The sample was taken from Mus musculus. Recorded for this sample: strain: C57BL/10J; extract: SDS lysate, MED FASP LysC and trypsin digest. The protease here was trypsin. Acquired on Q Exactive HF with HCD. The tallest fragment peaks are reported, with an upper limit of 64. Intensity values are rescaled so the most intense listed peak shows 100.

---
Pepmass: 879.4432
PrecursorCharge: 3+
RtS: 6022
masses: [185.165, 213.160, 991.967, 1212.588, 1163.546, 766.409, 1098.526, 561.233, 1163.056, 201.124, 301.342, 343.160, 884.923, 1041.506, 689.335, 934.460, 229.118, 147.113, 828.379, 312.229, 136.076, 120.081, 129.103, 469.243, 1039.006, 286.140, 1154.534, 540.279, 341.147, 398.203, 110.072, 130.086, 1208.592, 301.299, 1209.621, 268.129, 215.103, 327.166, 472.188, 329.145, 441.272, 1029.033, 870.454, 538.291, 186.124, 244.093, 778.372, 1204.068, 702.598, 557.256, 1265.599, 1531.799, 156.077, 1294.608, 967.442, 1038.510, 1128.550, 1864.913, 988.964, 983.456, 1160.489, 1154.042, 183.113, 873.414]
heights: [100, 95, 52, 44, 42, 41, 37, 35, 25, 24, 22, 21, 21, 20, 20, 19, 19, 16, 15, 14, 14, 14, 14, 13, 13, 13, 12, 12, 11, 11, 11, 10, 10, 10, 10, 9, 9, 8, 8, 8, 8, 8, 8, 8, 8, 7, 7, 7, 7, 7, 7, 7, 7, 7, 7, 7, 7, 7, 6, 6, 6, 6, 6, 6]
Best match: LVVENVDVLTQMRTSFDKPDQMA (confidence 0.99)
Modifications: none; Formula: C113H186N30O38S2; Error: +3.5 ppm; Backbone bonds with an ion: 10 of 22; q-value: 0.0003; Taxon: Mus musculus
Fragment matches: 185.17 [a2], 213.16 [b2], 991.97 [y17²⁺], 1212.59 [y21²⁺], 1098.53 [y19²⁺], 561.23 [y5], 1163.06 [y20²⁺], 201.12 [internal-VE-CO], 343.16 [internal-VEN], 884.92 [y15²⁺], 1041.51 [y18²⁺], 689.34 [y6], 934.46 [y16²⁺], 229.12 [internal-VE], 828.38 [y14²⁺], 312.23 [b3], 120.08 [imm. F], 469.24 [internal-KPDQ], 1154.53 [y20-NH3²⁺], 341.15 [internal-PDQ], 215.10 [internal-VD], 472.19 [internal-PDQM], 329.15 [internal-NVD], 441.27 [b4], 538.29 [b5-NH3], 244.09 [internal-EN], 1204.07 [y21-NH3²⁺], 983.46 [y17-NH3²⁺], 1154.04 [y20-H2O²⁺]